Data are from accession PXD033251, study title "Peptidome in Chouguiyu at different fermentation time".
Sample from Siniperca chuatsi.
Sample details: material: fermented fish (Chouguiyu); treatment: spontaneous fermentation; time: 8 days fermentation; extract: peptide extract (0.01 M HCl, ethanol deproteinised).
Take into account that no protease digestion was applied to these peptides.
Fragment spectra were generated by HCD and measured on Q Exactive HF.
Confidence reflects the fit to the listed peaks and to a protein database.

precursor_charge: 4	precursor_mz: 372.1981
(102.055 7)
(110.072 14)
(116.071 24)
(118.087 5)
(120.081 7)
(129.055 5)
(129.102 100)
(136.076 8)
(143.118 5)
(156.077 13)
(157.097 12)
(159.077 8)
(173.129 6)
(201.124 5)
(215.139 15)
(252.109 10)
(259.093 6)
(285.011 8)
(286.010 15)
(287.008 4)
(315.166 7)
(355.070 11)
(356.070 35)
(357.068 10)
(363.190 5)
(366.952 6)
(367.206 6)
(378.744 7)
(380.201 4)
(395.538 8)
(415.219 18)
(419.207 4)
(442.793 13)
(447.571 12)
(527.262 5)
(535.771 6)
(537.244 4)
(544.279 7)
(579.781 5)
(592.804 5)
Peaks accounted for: 118.087 -> y1; 215.139 -> y2; 157.097 -> b2; 537.244 -> b5; 579.781 -> b10(2+); 527.262 -> b9-18(2+); 129.102 -> a2; 102.055 -> imm. E; 110.072 -> imm. H; 136.076 -> imm. Y
Proposed sequence: GVNHEKYDKSLPV, 90%
Modifications: none
Formula: C66H104N18O21
Monoisotopic mass: 1484.7623 Da
Precursor mass error: +0.6 ppm
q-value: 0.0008
Stretches of unproven order: G1-V2, N3-E5, K6-S10